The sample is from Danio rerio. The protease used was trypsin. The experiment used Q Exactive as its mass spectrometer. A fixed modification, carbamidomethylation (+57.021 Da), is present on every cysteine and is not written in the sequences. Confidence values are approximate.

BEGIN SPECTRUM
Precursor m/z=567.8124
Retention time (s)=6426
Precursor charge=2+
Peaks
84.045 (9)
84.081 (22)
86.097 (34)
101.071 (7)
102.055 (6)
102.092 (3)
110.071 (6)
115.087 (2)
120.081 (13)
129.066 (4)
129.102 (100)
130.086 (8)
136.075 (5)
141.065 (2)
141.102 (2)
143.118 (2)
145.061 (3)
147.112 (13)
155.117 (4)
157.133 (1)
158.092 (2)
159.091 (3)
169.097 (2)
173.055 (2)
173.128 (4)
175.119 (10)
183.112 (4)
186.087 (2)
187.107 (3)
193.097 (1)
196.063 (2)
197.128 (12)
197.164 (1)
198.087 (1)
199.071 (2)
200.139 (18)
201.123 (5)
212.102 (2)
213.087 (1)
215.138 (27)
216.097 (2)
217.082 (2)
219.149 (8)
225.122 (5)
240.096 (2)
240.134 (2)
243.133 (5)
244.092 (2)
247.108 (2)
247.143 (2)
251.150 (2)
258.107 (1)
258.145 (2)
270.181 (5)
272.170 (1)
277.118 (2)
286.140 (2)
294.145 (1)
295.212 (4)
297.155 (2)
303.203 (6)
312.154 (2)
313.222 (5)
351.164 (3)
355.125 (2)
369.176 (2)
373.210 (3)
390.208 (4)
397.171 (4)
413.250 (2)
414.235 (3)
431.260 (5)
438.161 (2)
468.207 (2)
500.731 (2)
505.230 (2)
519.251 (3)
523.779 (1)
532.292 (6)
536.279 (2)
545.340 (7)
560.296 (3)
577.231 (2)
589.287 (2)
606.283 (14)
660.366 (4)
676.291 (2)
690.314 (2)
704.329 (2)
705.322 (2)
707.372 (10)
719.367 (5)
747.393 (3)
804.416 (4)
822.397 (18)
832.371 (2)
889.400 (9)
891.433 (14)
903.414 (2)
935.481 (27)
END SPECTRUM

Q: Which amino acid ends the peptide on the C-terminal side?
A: Lysine (K)

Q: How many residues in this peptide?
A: 10 amino acid residues.

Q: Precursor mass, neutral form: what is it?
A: In daltons, 1133.610, from (m/z − 1.00728) × 2.

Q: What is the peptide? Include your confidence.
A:
1) AKLDFEQGVK | high

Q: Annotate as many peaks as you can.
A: 147.112 is y1, 303.203 is y3, 431.260 is y4, 560.296 is y5, 707.372 is y6, 822.397 is y7, 935.481 is y8, 532.292 is y9^2, 200.139 is b2, 313.222 is b3, 129.102 is y1-H2O, 130.086 is y1-NH3, 413.250 is y4-H2O, 414.235 is y4-NH3, 523.779 is y9-NH3^2, 183.112 is b2-NH3, 295.212 is b3-H2O, 505.230 is internal-LDFE, 84.045 is Imm-E-H2O, 84.081 is Imm-K-NH3, 86.097 is Imm-L/I, 101.071 is Imm-Q, 102.055 is Imm-E, 120.081 is Imm-F
Probably mixed in: EIGDISESGAR/2 at m/z 567.28, with 175.119 is y1, 243.133 is b2, 390.208 is y4, 519.251 is y5, 606.283 is y6, 719.367 is y7